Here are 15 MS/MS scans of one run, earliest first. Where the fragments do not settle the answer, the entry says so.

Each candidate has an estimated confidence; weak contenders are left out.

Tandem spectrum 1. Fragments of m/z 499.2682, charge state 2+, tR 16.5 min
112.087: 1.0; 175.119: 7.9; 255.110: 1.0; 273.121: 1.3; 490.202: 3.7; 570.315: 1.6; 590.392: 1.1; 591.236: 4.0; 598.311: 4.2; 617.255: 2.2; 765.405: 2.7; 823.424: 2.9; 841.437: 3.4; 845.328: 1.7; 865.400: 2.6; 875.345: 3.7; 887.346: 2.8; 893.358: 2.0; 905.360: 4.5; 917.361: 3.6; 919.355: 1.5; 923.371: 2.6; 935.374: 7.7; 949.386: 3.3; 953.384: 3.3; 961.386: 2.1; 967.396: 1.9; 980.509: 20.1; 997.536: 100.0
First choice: RGQQGAPAGR - 0.65
Annotated peaks: y1 (175.119), y9 (841.437), b6 (598.311), b9 (823.424), a6 (570.315), immonium R-NH3 (112.087)

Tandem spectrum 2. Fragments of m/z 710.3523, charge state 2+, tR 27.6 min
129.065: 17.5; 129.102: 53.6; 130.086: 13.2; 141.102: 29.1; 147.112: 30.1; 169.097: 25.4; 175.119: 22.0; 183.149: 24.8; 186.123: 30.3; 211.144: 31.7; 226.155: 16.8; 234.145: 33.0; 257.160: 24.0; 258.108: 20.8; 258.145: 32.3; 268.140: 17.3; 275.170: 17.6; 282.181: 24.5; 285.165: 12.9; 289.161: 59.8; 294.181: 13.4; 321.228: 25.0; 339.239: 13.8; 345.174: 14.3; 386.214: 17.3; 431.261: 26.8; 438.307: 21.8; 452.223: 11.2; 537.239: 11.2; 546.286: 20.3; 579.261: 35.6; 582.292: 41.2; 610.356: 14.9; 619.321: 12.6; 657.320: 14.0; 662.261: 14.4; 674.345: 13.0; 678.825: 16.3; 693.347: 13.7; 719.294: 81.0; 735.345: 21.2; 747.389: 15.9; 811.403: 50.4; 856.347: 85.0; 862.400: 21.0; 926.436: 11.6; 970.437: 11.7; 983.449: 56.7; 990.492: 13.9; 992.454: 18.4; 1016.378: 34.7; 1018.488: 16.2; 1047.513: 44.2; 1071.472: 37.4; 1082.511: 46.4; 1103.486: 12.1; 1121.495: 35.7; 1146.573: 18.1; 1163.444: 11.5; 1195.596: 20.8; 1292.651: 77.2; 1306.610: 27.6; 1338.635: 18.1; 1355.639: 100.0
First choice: LK[Carbamidomethyl]EEGAGVTDESK - 0.35
Annotated peaks: y1 (147.112), y2 (234.145), y5 (579.261), y7 (735.345), y10 (992.454), y11 (1121.495), y12 (1306.610), y1-H2O (129.102), y1-NH3 (130.086), y3-H2O (345.174), y11-H2O (1103.486), b2-NH3 (282.181)

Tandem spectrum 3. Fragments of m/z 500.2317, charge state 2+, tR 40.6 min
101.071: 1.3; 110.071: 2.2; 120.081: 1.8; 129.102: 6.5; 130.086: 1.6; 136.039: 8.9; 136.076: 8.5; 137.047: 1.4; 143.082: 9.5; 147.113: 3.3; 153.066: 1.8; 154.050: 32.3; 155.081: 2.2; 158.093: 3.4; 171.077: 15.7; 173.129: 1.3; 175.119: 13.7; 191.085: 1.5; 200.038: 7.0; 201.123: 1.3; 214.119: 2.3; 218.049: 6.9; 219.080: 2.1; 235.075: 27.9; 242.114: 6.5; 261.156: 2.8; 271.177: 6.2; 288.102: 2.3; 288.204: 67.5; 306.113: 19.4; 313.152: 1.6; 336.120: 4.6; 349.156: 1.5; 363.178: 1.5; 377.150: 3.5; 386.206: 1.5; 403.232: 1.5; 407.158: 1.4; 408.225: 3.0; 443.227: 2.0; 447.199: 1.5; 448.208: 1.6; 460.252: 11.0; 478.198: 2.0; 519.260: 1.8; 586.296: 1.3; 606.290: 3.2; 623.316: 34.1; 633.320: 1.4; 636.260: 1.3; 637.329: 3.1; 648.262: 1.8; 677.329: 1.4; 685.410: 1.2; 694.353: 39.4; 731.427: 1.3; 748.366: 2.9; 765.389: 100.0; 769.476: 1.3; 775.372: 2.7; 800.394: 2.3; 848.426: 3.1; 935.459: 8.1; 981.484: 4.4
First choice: SM[Oxidation]AAYGN[Deamidated]LR - 0.99
Explained intensity: 76%
Annotated peaks: y1 (175.119), y2 (288.204), y3 (403.232), y4 (460.252), y5 (623.316), y6 (694.353), y7 (765.389), b2 (235.075), b3 (306.113), b4 (377.150), y1-NH3 (158.093), y2-NH3 (271.177), y3-NH3 (386.206), y4-NH3 (443.227), y5-NH3 (606.290), y6-NH3 (677.329), y7-NH3 (748.366), y8-CH4SO (848.426), y8-NH3++ (448.208), b2-CH4SO (171.077), b3-CH4SO (242.114), b3-H2O (288.102), b4-CH4SO (313.152), b7-CH4SO (648.262), a4 (349.156), int(AA) (143.082), int(M[Oxidation]A-CO) (191.085), int(M[Oxidation]A) (219.080), int(YGN[Deamidated]) (336.120), int(AYGN[Deamidated]) (407.158), immonium Y (136.076)

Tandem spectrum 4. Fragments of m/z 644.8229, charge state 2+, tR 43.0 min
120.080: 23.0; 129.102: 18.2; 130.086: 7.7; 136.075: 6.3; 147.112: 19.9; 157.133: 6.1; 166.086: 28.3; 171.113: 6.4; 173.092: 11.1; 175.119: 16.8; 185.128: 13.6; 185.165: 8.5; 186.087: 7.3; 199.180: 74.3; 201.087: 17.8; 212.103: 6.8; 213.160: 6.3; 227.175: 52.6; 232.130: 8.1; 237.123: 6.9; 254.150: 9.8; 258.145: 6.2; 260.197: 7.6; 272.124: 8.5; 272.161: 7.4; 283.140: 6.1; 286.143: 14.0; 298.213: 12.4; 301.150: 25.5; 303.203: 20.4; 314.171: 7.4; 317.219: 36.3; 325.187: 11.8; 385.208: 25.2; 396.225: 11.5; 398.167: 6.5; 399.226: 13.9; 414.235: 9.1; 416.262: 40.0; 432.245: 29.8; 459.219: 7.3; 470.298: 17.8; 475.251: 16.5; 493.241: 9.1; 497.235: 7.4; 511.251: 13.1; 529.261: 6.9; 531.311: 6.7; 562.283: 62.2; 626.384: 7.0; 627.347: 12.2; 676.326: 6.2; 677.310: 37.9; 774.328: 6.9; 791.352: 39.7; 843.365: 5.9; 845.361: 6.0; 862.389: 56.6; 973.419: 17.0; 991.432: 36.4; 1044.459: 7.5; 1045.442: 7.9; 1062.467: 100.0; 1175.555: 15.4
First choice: ILAEANN[Deamidated]SGDGVK - 0.90; ILAEAN[Deamidated]NSGDGVK - 0.10
The peaks do not settle the modification site.
Explained intensity: 61%
Annotated peaks for the leading candidate: y1 (147.112), y3 (303.203), y5 (475.251), y6 (562.283), y7 (677.310), y8 (791.352), y9 (862.389), y10 (991.432), y11 (1062.467), y12 (1175.555), b2 (227.175), b3 (298.213), y1-H2O (129.102), y1-NH3 (130.086), y8-NH3 (774.328), y9-NH3 (845.361), y10-H2O (973.419), y11-H2O (1044.459), y11-NH3 (1045.442), a2 (199.180), int(LA-CO) (157.133), int(AE-CO) (173.092), int(LA) (185.128), int(AN) (186.087), int(AE) (201.087), int(AEA) (272.124), int(LAE) (314.171), int(LAEA) (385.208)

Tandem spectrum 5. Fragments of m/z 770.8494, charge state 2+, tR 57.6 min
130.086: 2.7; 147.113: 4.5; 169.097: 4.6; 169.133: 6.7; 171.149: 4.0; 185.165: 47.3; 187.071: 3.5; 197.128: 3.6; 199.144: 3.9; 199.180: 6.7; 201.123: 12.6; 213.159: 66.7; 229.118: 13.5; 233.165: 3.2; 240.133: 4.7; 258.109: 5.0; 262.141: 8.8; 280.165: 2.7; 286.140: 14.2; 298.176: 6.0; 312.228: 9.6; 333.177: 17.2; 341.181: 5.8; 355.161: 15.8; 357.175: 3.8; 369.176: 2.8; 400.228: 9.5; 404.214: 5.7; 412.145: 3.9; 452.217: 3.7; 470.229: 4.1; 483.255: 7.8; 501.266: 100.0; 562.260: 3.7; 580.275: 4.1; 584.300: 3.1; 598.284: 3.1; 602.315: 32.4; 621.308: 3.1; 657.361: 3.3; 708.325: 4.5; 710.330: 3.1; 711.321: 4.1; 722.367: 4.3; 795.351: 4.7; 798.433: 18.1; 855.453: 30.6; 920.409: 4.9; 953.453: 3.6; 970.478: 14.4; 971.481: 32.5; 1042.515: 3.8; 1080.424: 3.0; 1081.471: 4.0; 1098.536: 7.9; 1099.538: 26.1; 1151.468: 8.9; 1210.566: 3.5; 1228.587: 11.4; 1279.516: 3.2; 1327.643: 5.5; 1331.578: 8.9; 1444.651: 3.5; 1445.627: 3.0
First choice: FLQAC[Carbamidomethyl]C[Carbamidomethyl]SC[Carbamidomethyl]IPQR via the M+1 peak - 0.65
Annotated peaks: y3 (400.228), y7 (920.409), y8 (1080.424), y9 (1151.468), y10 (1279.516), a2 (233.165)

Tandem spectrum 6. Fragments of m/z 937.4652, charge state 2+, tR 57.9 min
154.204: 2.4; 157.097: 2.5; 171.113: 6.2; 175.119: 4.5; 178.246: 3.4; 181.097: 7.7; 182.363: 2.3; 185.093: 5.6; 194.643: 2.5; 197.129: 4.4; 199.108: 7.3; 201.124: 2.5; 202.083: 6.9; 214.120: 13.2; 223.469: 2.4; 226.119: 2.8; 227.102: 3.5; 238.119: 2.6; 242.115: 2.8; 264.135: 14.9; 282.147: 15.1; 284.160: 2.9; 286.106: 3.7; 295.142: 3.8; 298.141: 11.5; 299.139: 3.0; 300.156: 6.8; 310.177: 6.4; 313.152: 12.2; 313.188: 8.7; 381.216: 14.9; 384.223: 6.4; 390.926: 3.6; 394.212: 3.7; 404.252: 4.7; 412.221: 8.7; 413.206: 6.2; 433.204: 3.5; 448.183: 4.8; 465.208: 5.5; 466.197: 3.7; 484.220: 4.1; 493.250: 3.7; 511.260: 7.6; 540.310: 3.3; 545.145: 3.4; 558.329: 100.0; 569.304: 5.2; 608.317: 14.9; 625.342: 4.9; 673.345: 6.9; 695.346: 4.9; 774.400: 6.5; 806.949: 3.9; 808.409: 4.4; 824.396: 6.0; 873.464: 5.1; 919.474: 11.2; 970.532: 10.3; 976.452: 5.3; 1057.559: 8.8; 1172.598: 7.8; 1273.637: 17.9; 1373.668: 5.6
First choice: SNPTTVTDSPVTDPGSAVK via the M+1 peak - 0.99
Explained intensity: 49%
Source protein: Adenosylhomocysteinase (g.30579, A0A1B6EU97)
Annotated peaks: y4 (404.252), y6 (558.329), y7 (673.345), y8 (774.400), y9 (873.464), y10 (970.532), y11 (1057.559), y12 (1172.598), y13 (1273.637), b2 (202.083), b3 (299.139), y6-H2O (540.310), int(PGS) (242.115), int(PTT-H2O) (282.147), int(SPV) (284.160), int(NPT-H2O) (295.142), int(PTT) (300.156), int(NPT) (313.152), int(PGSAV) (412.221), int(PVTD) (413.206)

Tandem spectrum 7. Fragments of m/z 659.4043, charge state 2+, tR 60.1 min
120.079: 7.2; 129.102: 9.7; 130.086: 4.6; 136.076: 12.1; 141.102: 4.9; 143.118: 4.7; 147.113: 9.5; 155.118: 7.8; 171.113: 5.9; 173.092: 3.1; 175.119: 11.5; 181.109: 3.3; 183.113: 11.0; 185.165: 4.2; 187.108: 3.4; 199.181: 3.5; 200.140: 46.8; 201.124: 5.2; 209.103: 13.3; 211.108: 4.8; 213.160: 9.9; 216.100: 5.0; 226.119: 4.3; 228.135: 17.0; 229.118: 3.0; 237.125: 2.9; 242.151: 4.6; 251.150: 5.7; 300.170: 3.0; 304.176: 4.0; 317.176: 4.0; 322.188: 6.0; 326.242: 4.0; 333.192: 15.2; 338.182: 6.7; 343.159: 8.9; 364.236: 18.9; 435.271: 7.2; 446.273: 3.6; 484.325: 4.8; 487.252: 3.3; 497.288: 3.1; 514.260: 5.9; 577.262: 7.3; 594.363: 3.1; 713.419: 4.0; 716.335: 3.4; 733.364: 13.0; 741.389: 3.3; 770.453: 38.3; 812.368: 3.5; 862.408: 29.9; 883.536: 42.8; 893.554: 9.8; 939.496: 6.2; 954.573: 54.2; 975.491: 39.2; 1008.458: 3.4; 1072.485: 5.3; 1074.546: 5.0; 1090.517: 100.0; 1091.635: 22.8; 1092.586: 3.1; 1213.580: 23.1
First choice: ILHAIGQTPLVR - 0.99
Explained intensity: 29%
Source protein: Cystathionine beta-synthase (g.19533, A0A1B6FHA0)
Annotated peaks: y1 (175.119), y4 (484.325), y7 (770.453), y8 (883.536), y9 (954.573), y10 (1091.635), b3 (364.236), b4 (435.271), a2 (199.181), int(AIG) (242.151), int(LHA) (322.188)

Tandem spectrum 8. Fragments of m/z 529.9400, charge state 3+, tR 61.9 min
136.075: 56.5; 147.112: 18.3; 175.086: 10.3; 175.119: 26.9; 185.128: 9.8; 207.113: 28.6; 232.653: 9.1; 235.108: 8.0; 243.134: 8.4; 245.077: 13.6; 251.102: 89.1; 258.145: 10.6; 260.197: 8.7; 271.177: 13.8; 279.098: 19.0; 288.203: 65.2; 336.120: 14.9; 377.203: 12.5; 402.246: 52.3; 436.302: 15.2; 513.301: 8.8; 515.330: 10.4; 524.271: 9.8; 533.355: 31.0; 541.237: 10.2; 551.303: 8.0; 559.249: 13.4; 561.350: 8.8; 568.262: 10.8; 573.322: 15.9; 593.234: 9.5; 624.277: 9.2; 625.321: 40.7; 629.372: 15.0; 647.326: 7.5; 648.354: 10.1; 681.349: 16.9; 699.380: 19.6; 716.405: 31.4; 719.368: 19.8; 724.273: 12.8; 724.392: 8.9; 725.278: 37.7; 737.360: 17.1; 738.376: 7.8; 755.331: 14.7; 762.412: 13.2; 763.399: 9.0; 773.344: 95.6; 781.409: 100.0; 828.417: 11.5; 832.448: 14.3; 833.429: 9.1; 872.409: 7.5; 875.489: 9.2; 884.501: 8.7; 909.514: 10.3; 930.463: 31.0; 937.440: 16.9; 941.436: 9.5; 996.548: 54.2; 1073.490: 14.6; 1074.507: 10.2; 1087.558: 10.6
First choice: E[Carbamidomethyl]RTDVDVSNLGIGR - 0.30; [Carbamidomethyl]-ERTDVDVSNLGIGR - 0.20; ERTD[Carbamidomethyl]VDVSNLGIGR - 0.15
The peaks do not settle the modification site.
Annotated peaks for the leading candidate: y1 (175.119), y4 (402.246), y5 (515.330), y6 (629.372), y7 (716.405), b4 (559.249), b6 (773.344), b7 (872.409), b9 (1073.490), y7-NH3 (699.380), b4-H2O (541.237), b6-H2O (755.331), b8-H2O (941.436), parent-NH3+++ (524.271)

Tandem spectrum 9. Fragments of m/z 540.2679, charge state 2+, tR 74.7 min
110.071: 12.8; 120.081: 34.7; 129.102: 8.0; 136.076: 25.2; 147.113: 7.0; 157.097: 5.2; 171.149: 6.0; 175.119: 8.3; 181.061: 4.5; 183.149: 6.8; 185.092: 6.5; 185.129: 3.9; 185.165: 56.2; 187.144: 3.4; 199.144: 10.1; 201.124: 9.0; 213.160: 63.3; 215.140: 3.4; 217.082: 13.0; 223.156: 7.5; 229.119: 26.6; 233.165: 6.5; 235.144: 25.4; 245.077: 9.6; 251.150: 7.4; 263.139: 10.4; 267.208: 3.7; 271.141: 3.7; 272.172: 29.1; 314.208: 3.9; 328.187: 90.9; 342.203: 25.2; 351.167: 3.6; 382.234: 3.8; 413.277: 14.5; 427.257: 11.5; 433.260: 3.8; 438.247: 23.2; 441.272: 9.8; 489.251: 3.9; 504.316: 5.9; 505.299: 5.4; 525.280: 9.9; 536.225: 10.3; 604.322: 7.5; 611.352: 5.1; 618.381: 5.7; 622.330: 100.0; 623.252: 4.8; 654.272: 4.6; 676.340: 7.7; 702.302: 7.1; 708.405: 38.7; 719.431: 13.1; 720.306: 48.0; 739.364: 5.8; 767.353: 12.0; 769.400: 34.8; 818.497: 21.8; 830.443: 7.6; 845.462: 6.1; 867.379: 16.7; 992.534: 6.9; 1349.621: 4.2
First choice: VLFPSPS[Phospho]PR - 0.98
Explained intensity: 47%
Annotated peaks: y1 (175.119), y2 (272.172), y4 (536.225), y5 (623.252), y6 (720.306), y7 (867.379), b2 (213.160), y4-H3PO4 (438.247), y5-H3PO4 (525.280), y5-H3PO4++ (263.139), y6-H3PO4 (622.330), y6-H2O (702.302), y7-H3PO4 (769.400), a2 (185.165), int(PS-CO) (157.097), int(PS) (185.092), immonium F (120.081)

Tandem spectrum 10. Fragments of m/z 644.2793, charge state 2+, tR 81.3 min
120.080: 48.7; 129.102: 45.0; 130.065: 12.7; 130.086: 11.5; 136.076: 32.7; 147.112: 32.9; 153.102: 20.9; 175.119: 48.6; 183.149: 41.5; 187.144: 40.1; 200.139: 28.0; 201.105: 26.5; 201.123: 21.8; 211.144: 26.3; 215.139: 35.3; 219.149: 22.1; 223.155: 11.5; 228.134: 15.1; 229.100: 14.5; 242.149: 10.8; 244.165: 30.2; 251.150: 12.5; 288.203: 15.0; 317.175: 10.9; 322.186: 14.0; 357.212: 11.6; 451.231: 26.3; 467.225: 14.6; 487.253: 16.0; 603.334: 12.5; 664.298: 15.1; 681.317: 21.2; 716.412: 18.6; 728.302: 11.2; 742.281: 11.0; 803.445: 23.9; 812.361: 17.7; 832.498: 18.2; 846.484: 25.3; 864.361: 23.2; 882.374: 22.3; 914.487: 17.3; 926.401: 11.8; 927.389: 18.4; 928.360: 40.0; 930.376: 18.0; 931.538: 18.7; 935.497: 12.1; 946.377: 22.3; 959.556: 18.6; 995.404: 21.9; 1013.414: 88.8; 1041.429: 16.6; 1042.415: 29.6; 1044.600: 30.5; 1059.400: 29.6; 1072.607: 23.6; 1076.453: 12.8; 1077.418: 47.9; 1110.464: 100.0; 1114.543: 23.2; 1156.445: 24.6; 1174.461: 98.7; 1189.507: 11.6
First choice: LPMW[Dioxidation]NM[Oxidation]YER - 0.90
Explained intensity: 39%
Source protein: Cytosol aminopeptidase (g.22067, A0A1B6F8M8)
Annotated peaks: y1 (175.119), y3 (467.225), y5 (728.302), y6 (946.377), y7 (1077.418), y8 (1174.461), b2 (211.144), y6-CH4SO (882.374), y6-H2O (928.360), y7-CH4SO (1013.414), y7-H2O (1059.400), y8-CH4SO (1110.464), y8-H2O (1156.445), a2 (183.149), immonium Y (136.076)

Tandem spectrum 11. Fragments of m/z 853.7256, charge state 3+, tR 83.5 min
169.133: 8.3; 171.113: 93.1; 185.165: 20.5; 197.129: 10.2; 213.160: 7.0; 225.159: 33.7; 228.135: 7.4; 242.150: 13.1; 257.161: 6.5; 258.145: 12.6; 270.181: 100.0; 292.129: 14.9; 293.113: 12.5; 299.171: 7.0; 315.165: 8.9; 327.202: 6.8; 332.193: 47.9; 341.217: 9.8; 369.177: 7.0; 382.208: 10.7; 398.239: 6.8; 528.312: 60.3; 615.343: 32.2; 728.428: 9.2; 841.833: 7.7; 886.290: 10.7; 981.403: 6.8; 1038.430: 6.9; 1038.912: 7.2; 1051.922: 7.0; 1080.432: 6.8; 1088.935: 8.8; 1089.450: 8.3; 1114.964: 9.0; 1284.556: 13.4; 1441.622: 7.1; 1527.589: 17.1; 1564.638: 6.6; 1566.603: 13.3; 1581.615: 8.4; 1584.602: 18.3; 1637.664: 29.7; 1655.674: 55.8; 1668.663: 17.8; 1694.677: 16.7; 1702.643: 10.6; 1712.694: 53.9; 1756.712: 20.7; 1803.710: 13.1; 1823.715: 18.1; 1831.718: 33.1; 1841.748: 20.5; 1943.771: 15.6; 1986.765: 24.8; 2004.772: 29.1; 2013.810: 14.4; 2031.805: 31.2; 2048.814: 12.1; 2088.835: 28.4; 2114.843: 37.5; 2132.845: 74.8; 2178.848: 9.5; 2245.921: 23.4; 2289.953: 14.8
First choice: GLVIGAYETPSGEEC[Carbamidomethyl]TELSPVGQK and a calcium ion in place of two protons (+37.947 Da), position not fixed by the fragments - 0.40
Annotated peaks: y3 (332.193), y5 (528.312), y6 (615.343), y7 (728.428), y15 (1655.674), y16 (1756.712), y18 (2048.814), y20++ (1088.935), y21 (2289.953), b2 (171.113), b3 (270.181), b14 (1441.622), b17 (1831.718), y2-H2O (257.161), y2-NH3 (258.145), y3-NH3 (315.165), y6-H2O++ (299.171), y15-H2O (1637.664), y18-NH3 (2031.805), y19-NH3++ (1051.922), y20-NH3++ (1080.432), b19-H2O (2013.810), int(PV-CO) (169.133), int(LV-CO) (185.165), int(PV) (197.129), int(LV) (213.160), int(IGA) (242.150), int(GAY) (292.129), int(YE) (293.113), int(VIGA) (341.217), int(PVGQ) (382.208)

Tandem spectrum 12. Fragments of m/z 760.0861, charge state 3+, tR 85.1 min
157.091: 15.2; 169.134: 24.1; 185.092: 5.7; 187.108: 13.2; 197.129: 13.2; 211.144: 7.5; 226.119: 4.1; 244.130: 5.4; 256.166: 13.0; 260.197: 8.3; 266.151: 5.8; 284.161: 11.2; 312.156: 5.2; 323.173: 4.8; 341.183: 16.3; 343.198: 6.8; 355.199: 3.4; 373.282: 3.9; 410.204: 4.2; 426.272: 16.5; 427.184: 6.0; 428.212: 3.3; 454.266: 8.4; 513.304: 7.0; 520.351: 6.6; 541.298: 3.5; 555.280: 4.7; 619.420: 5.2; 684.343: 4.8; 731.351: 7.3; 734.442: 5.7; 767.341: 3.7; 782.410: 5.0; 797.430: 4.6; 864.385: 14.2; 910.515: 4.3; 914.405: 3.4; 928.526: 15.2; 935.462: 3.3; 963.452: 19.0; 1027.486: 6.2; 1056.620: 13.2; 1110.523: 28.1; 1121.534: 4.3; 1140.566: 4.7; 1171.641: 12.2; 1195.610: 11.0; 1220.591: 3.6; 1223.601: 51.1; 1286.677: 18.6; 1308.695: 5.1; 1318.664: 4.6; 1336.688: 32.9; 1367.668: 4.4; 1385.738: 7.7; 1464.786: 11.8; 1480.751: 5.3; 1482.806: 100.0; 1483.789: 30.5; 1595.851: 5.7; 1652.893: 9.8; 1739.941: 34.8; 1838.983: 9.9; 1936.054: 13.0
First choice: GVVSPVSGLPVDDKH[Carbamidomethyl]DVFLLK - 0.75
Annotated peaks: y2 (260.197), y3 (373.282), y4 (520.351), y5 (619.420), y6 (734.442), y7 (928.526), y8 (1056.620), y9 (1171.641), y10 (1286.677), y11 (1385.738), y12 (1482.806), y14 (1652.893), y15 (1739.941), y16 (1838.983), y17 (1936.054), b3 (256.166), b4 (343.198), y7-H2O (910.515), y12-H2O (1464.786), int(PV-CO) (169.134), int(SP) (185.092), int(VS) (187.108), int(PV) (197.129), int(LP) (211.144), int(DK) (244.130), int(VSP-H2O) (266.151), int(VSP) (284.161), int(PVD) (312.156), int(PVSG) (341.183), int(SGLP) (355.199), int(PVDD) (427.184), int(PVSGL) (454.266), int(PVDDK) (555.280)

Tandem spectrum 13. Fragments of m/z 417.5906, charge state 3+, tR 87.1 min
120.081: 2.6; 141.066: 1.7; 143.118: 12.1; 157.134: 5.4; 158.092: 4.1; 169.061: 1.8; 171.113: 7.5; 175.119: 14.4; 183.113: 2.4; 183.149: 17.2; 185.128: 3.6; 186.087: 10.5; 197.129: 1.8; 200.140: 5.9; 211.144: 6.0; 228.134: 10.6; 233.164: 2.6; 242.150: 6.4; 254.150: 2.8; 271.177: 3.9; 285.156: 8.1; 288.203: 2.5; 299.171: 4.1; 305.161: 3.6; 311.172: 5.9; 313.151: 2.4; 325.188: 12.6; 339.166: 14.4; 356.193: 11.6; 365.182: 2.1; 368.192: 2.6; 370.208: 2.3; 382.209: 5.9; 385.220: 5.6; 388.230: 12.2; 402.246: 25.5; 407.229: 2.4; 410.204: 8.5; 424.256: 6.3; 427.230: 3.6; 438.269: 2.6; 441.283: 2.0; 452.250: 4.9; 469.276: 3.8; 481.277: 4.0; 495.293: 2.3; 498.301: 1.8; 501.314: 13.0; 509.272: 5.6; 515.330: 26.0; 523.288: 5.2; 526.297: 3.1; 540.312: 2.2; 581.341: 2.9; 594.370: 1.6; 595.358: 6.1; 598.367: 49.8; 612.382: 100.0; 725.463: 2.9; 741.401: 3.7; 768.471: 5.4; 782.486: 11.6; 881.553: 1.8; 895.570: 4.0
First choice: AVANLGLPINLR - 0.90
Explained intensity: 67%
Annotated peaks: y1 (175.119), y2 (288.203), y3 (402.246), y4 (515.330), y5 (612.382), y6 (725.463), y7 (782.486), y8 (895.570), b2 (171.113), b3 (242.150), b4 (356.193), b5 (469.276), b6 (526.297), y1-NH3 (158.092), y2-NH3 (271.177), y3-NH3 (385.220), y4-NH3 (498.301), y5-NH3 (595.358), b4-NH3 (339.166), b5-NH3 (452.250), b6-NH3 (509.272), a2 (143.118), a5 (441.283), int(LP-CO) (183.149), int(AN) (186.087), int(NL-CO) (200.140), int(LP) (211.144), int(NL) (228.134), int(VAN) (285.156), int(ANL) (299.171), int(PIN) (325.188), int(LPIN) (438.269)

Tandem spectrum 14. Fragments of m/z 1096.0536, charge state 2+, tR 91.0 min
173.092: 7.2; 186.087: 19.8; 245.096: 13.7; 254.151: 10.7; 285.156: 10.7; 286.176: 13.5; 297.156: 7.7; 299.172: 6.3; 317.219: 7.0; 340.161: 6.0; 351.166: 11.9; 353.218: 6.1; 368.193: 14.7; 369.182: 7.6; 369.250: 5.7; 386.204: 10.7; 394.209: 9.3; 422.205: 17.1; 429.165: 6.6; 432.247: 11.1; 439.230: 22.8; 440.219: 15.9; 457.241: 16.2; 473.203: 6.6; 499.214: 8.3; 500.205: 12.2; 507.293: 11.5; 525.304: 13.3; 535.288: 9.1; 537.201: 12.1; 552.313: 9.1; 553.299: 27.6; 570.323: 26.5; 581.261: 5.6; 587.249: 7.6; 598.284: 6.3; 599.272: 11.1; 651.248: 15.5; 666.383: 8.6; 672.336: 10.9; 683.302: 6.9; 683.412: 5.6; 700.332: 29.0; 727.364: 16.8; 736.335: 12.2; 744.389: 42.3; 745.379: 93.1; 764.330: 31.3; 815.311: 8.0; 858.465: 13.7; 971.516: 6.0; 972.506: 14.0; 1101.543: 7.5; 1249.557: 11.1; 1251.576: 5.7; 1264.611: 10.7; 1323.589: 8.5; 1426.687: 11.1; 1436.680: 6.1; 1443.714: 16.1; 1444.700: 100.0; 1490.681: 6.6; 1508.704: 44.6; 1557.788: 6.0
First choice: ANVTALLPM[Oxidation]YENLPSEN[Deamidated]AVK - 0.90; ANVTALLP[Oxidation]MYENLPSEN[Deamidated]AVK - 0.05
The peaks do not settle the modification site.
Explained intensity: 66%
Source protein: Cytosol aminopeptidase domain-containing protein (g.27273, A0A1B6GLC1)
Annotated peaks for the leading candidate: y3 (317.219), y4 (432.247), y7 (745.379), y8 (858.465), y9 (972.506), y10 (1101.543), y11 (1264.611), y13 (1508.704), b2 (186.087), b3 (285.156), b4 (386.204), b5 (457.241), b6 (570.323), b7 (683.412), y7-H2O (727.364), y13-CH4SO (1444.700), y13-H2O (1490.681), y14-CH4SO (1557.788), b4-H2O (368.193), b4-NH3 (369.182), b5-H2O (439.230), b5-NH3 (440.219), b6-H2O (552.313), b6-NH3 (553.299), b7-NH3 (666.383), int(TA) (173.092), int(PM[Oxidation]) (245.096), int(TAL) (286.176), int(PSEN[Deamidated]) (429.165), int(PM[Oxidation]YE) (537.201), int(PSEN[Deamidated]AV) (599.272), int(PM[Oxidation]YEN) (651.248), int(PM[Oxidation]YENL) (764.330)

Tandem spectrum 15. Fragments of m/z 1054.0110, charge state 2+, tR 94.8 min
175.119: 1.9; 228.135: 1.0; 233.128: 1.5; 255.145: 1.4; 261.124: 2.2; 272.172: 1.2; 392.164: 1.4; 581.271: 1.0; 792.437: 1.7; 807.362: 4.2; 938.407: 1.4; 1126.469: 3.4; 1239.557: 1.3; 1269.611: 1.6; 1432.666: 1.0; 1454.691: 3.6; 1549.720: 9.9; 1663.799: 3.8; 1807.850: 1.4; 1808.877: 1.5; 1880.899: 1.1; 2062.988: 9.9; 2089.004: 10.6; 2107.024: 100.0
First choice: INSETLQYFVGQNFTAPR plus a sodium ion in place of a proton (+21.982 Da), site not determined - 0.40
Annotated peaks: y1 (175.119), y2 (272.172), b2 (228.135), b14 (1663.799), y2-NH3 (255.145), parent (2107.024)

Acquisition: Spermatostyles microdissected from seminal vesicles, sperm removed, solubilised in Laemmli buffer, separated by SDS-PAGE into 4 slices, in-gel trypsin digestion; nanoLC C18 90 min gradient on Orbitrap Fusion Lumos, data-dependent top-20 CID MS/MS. Sample conditions: organism: Cuerna striata; material: spermatostyles (pooled from several males); extract: SDS-PAGE gel slice, in-gel tryptic digest; fraction: gel slice 3. The protease here was trypsin. Measured on Orbitrap Fusion Lumos.